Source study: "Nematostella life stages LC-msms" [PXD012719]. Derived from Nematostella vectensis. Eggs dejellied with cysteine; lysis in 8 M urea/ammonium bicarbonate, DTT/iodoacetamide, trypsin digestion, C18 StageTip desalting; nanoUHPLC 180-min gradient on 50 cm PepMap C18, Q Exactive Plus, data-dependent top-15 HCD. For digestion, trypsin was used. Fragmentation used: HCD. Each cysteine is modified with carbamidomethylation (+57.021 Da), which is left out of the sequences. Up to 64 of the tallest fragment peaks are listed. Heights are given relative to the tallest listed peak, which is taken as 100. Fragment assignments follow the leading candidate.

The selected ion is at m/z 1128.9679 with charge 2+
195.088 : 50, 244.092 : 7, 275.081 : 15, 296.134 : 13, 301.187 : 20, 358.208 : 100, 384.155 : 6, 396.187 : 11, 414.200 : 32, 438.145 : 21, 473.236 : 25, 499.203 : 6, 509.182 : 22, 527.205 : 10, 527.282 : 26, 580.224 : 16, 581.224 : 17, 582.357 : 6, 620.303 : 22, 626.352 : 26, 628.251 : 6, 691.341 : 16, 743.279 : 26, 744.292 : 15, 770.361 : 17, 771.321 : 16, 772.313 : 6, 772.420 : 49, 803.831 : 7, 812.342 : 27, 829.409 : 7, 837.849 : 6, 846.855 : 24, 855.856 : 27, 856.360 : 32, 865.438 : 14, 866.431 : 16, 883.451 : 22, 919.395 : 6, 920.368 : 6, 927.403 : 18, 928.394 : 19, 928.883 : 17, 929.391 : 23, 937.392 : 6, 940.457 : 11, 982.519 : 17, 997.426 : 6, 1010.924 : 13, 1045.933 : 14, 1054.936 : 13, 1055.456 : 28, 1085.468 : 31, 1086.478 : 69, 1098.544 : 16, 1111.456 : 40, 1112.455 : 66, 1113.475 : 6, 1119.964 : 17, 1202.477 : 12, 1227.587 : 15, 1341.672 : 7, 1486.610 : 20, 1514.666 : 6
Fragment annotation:
- b2+, 195.088
- b8+, 856.360
- b10+, 1055.456
- b15++, 812.342
- b16++, 855.856
- b7+, 743.279
- b16-H2O++, 846.855
- b17-NH3++ 13C, 929.391
- b14+, 1486.610
- b17-H2O++, 928.394
- b9+, 927.403
- b17-NH3++, 928.883
- precursor-H2O++, 1119.964
- y6+, 771.321
- b19-NH3++, 1045.933
- b18++, 1010.924
- b3+, 296.134
- y10+, 1202.477
- b5+, 527.205
- b15-NH3++, 803.831
- b17++, 937.392
- y3+, 384.155
- y13+, 1514.666
- b6+, 628.251
Top hit: HGTCATDLAQTSNEHSYFSM
Estimated probability: 99%
Calculated mass: 2255.9212 Da | Matched intensity: 34% | From protein: Uncharacterized protein (NEMVEDRAFT_v1g238706, A7RJ98) | Peptide ends: one end was not made by the enzyme